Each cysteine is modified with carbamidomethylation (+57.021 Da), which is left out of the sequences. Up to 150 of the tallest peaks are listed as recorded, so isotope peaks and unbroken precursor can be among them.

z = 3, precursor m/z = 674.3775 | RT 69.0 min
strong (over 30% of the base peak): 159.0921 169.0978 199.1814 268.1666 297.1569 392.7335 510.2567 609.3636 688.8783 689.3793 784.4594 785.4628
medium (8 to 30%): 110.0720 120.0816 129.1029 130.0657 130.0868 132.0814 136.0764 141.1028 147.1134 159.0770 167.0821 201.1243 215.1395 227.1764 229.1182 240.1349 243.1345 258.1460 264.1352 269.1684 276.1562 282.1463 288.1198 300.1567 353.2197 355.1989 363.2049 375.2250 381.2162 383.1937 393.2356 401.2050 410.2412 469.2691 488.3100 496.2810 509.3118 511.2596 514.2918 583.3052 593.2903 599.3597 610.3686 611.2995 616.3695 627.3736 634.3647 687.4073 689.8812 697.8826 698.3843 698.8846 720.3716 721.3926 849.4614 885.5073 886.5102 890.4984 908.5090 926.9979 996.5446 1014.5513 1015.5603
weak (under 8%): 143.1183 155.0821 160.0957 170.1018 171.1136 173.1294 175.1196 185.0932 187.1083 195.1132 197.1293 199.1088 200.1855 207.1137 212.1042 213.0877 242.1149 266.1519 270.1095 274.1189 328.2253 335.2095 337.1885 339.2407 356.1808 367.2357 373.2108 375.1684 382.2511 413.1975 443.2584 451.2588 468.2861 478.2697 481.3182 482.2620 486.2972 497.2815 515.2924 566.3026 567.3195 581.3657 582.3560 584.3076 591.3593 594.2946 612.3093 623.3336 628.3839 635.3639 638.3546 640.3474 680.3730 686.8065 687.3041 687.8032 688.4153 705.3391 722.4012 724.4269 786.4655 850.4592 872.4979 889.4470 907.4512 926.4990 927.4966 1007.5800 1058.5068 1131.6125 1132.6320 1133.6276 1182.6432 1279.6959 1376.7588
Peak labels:
129.10: y1-H2O
130.09: y1-NH3
141.10: int(PA-CO)
147.11: y1
159.08: int(TG)
167.08: int(PS-H2O)
169.10: int(PA)
170.10: int(PA) M+1
171.11: int(TP-CO)
185.09: int(PS)
187.11: int(SV)
195.11: int(PP)
197.13: int(LT-H2O)
199.11: int(TP)
199.18: a2
200.19: a2 M+1
201.12: int(VE-CO)
215.14: int(LT)
227.18: b2
229.12: int(VE)
243.13: int(EI)
258.15: y2-H2O
264.14: int(PPS-H2O)
270.11: int(TGE-H2O)
276.16: y2
282.15: int(PPS)
288.12: int(TGE)
297.16: int(PAQ)
300.16: int(GEI)
328.23: b3
367.24: b4-H2O
375.23: y3
381.22: int(PPSV)
392.73: y7^2
393.24: y7^2 M+1
401.21: int(LTGE)
410.24: int(PAQI)
443.26: y8^2
486.30: a5
488.31: y4
496.28: b5-H2O
497.28: b5-H2O M+1
509.31: int(PAQIV)
510.26: int(PPSVE)
511.26: int(PPSVE) M+1
514.29: b5
515.29: b5 M+1
609.36: b6-H2O
610.37: b6-H2O M+1
616.37: y5
627.37: b6
638.35: int(PAQIVE)
640.35: y12-H2O^2
687.41: y6
688.42: y6 M+1
688.88: y13-H2O^2
689.38: y13-H2O^2 M+1
689.88: y13-H2O^2 M+2
697.88: y13^2
698.38: y13^2 M+1
698.88: y13^2 M+2
724.43: b7
784.46: y7
785.46: y7 M+1
786.47: y7 M+2
885.51: y8
886.51: y8 M+1
890.50: b9-H2O
908.51: b9
996.54: y9-H2O
1007.58: b10
1014.55: y9
1015.56: y9 M+1
1182.64: y11-H2O
1279.70: y12-H2O
1376.76: y13-H2O
Best candidate: LLTGEIPPSVETPAQIVEK
Confidence: very strong
Mods: none | Molecular formula: C91H153N21O30 | Calculated monoisotopic mass: 2020.1092 Da | Mass error: +0.7 ppm | Explained intensity: 68%

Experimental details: Sample organism: Homo sapiens. Fragmentation used: HCD.